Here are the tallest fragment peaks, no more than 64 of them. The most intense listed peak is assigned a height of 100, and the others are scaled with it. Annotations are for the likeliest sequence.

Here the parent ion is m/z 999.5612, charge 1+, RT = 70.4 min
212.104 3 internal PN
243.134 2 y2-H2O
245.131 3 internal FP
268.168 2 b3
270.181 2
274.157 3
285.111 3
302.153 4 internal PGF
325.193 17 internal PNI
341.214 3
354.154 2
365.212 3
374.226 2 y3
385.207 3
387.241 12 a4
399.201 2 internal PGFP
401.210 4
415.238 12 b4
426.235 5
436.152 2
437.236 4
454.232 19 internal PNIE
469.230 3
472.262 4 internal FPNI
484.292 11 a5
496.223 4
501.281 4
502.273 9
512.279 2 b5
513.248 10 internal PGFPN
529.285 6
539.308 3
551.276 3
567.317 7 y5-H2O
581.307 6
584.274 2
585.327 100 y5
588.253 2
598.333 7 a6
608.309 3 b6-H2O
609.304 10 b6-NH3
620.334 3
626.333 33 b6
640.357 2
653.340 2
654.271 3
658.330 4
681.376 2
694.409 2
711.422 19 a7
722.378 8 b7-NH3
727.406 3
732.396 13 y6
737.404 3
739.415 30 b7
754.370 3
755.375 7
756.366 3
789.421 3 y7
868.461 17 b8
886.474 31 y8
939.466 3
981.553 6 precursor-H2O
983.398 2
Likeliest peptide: LPGFPNIEL
Reliability: 99%
Modifications: none
Precursor mass error: +10.2 ppm
Source protein: E3 ubiquitin-protein ligase TRIP12 (TRIP12, Q14669)
Order taken from the database: none

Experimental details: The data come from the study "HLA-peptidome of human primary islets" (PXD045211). In terms of species, the sample is from Homo sapiens. Islets lysed by bead beating in IGEPAL buffer; HLA-I complexes immunoprecipitated with W6/32 beads, peptides acid-eluted, 5 kDa filtered, C18 cleaned; nanoElute Aurora C18 60 min gradient on timsTOF SCP, DDA-PASEF. Recorded for this sample: material: pancreatic islets; clinical group: non-diabetic donor; treatment: none (untreated); extract: HLA class I-bound peptides (W6/32 immunoprecipitation). Protease treatment was omitted before the peptides were measured. MS instrument: timsTOF SCP.